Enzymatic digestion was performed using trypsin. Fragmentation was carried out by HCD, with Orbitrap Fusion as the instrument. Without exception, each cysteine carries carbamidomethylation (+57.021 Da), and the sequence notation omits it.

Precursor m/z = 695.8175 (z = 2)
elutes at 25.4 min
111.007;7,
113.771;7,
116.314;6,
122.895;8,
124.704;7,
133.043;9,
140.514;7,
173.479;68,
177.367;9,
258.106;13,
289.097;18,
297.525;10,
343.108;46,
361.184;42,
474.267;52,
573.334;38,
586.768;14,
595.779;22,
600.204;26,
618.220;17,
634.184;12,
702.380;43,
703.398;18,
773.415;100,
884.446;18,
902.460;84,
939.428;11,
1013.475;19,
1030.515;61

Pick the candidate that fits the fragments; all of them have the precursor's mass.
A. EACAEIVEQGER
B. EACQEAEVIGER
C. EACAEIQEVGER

The answer is B. How many b and y ions does each candidate match? 3 for A, 9 for B and 3 for C.

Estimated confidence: 99%
Peak annotations:
y3+ 361.184
y4+ 474.267
y5+ 573.334
y6+ 702.380
y7+ 773.415
y8+ 902.460
y9+ 1030.515
y10++ 595.779
b5+ 618.220
y8-H2O+ 884.446
y10-H2O++ 586.768
b3-H2O+ 343.108
b5-H2O+ 600.204
CQ internal 289.097
imm. C(cam) 133.043